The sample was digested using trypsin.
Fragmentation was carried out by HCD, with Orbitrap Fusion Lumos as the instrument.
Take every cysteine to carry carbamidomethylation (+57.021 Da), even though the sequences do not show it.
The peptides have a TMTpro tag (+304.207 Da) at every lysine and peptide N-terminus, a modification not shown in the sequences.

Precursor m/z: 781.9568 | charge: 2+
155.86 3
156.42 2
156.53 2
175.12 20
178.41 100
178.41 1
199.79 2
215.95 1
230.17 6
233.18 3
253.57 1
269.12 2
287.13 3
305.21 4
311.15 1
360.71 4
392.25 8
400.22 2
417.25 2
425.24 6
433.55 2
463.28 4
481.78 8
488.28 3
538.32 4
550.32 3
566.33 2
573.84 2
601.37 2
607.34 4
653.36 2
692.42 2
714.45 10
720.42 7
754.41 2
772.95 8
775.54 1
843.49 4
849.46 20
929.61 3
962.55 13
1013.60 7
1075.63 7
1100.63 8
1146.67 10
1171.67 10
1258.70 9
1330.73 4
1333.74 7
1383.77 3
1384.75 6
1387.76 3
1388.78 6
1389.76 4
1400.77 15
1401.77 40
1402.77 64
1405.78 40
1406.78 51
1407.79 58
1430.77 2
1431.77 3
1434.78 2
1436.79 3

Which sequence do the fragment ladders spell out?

The precursor appears at m/z 781.9568 with charge 2+; its neutral mass is 1561.899 Da.

y ladder (C-terminus first), start = water + proton (19.018):
y1 175.12: +156.10 = R
y3 417.25: +242.13 = a gap that could be E + L/I
y4 488.28: +71.03 = A
y5 601.37: +113.09 = L/I
y6 714.45: +113.08 = L/I
y7 843.49: +129.04 = E
y9 1013.60: +170.11 = a gap that could be A + V, or G + L/I
y10 1100.63: +87.03 = S
y11 1171.67: +71.04 = A
Last y ion to whole peptide (MH+): 391.24 = S with the terminal +304.21

b ions in order from the N-terminus, measured from a proton (1.007):
b1 392.25: +391.24 = S with the terminal +304.21
b2 463.28: +71.03 = A
b3 550.32: +87.04 = S
b4 607.34: +57.02 = G
b5 720.42: +113.08 = L/I
b6 849.46: +129.04 = E
b7 962.55: +113.09 = L/I
b8 1075.63: +113.08 = L/I
b9 1146.67: +71.04 = A
MH+ - H2O - last b ion: 398.23 = an open gap

The steps fix SASGLELLA(242.13 Da)R, where a mass stands for residues that they leave open. L is written for L/I.

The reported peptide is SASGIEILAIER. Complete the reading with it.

242.13 = IE (calculated 242.127)
Its calculated mass is 1561.900 Da, and the precursor gives 1561.899.

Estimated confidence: firm, 99%
Interpreted peaks: 175.12 = y1, 417.25 = y3, 488.28 = y4, 601.37 = y5, 714.45 = y6, 843.49 = y7, 1013.60 = y9, 1100.63 = y10, 1171.67 = y11, 392.25 = b1, 463.28 = b2, 550.32 = b3, 607.34 = b4, 720.42 = b5, 849.46 = b6, 962.55 = b7, 1075.63 = b8, 1146.67 = b9, 287.13 = y2-NH3, 400.22 = y3-NH3, 692.42 = a5, 772.95 = p-H2O²⁺, 305.21 = tag ion